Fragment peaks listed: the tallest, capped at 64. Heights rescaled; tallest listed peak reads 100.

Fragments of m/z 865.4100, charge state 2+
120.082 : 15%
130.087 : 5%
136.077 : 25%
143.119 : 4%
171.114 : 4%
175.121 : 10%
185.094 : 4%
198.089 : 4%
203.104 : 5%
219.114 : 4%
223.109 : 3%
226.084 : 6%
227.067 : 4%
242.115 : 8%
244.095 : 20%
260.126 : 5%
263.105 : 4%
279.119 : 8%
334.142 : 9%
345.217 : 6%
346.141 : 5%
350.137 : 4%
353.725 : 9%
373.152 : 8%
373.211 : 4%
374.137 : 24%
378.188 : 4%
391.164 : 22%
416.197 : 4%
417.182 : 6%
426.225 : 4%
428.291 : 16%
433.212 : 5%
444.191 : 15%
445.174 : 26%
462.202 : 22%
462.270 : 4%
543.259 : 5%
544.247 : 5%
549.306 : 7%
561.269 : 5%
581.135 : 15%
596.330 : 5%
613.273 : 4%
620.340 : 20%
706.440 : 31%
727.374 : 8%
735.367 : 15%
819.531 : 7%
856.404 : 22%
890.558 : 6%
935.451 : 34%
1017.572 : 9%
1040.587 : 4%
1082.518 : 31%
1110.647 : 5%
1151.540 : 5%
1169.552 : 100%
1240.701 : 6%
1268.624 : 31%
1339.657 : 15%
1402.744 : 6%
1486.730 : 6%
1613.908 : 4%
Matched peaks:
175.121  y1
462.270  y4
549.306  y5
620.340  y6
735.367  y7
935.451  y9
1082.518  y10
1169.552  y11
1268.624  y12
1339.657  y13
1486.730  y14
244.095  b2
391.164  b3
462.202  b4
561.269  b5
1151.540  y11-H2O
226.084  b2-H2O
227.067  b2-NH3
373.152  b3-H2O
374.137  b3-NH3
444.191  b4-H2O
445.174  b4-NH3
543.259  b5-H2O
544.247  b5-NH3
856.404  prec-H2O²⁺
143.119  internal AV-CO
171.114  internal AV
219.114  internal FA
263.105  internal DF
334.142  internal DFA
433.212  internal DFAV
120.082  imm(F)
First choice: QDFAVSFAEDASSSLR
Estimated probability: 99%
Modified residues: none
Calculated monoisotopic mass: 1728.7955 Da
Matched intensity: 68%
Organism: Homo sapiens
Observed mass: 1728.805 Da
Order not shown by the fragments: Q1-D2, A8-E9, S13-L15

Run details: Origin (species): Homo sapiens. Fragmentation: HCD.